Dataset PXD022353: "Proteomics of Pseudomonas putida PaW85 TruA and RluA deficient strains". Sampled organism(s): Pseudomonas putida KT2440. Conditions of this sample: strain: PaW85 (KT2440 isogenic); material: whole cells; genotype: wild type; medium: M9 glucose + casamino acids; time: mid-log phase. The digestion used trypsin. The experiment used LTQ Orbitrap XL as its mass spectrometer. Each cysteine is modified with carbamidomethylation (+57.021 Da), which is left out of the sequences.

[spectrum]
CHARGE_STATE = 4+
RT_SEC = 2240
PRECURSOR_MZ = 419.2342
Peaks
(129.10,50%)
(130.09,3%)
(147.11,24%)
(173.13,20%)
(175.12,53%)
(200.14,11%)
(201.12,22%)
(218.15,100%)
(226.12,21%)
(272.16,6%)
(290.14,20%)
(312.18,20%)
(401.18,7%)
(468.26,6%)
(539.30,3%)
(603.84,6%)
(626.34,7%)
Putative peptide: KNPQPNKQLSNIHR, high
Monoisotopic mass: 1672.9121 Da | Error: -2.6 ppm | Cleavages seen: 5 of 13 | Neutral mass: 1672.908 Da
Matched peaks: {"175.12": "y1", "226.12": "b2-NH3", "312.18": "y2", "468.26": "b4", "539.30": "y4", "603.84": "y10^2", "626.34": "y5"}